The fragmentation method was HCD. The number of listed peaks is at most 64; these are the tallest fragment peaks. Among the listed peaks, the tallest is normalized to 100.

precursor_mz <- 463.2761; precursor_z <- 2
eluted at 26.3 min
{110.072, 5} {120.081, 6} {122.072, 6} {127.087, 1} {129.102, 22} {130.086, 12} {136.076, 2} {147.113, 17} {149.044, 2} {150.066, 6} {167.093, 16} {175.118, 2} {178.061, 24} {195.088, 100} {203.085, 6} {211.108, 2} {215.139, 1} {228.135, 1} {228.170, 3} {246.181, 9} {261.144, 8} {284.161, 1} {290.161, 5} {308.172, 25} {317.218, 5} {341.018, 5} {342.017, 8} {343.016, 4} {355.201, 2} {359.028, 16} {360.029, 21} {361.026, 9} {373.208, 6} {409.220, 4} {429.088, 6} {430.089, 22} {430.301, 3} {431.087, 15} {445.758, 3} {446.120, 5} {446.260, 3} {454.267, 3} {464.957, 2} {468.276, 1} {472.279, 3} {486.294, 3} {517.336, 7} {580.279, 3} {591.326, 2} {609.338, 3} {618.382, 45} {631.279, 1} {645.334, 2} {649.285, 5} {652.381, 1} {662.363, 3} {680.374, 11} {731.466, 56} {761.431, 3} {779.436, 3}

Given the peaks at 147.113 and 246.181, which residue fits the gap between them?
The gap amounts to 99.068; the matching residue is valine (V) at residue mass 99.068.

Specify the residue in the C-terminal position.
The residue is lysine (K).

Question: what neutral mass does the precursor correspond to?
Using (m/z − 1.00728) × 2, the mass is 924.538 Da.

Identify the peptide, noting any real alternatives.
GHITSLAVK
Estimated confidence: firm, 99%

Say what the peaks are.
110.072 = imm H, 129.102 = y1-H2O, 130.086 = y1-NH3, 147.113 = y1, 167.093 = a2, 195.088 = b2, 215.139 = int IT, 228.170 = y2-H2O, 246.181 = y2, 290.161 = b3-H2O, 308.172 = b3, 317.218 = y3, 373.208 = int TSLA, 409.220 = b4, 430.301 = y4, 454.267 = parent-H2O++, 517.336 = y5, 591.326 = b6-H2O, 609.338 = b6, 618.382 = y6, 652.381 = a7, 662.363 = b7-H2O, 680.374 = b7, 731.466 = y7, 761.431 = b8-H2O, 779.436 = b8

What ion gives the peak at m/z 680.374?
That's b7 at m/z 680.374, in other words the first 7 residues (GHITSLA), charge 1+.

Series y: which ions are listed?
y1, y2, y3, y4, y5, y6 and y7.

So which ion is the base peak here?
Identity of m/z 195.088: b2 - the first 2 residues (GH), charge 1+.

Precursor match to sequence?
With a calculated m/z of 463.2769, the error comes to -1.7 ppm.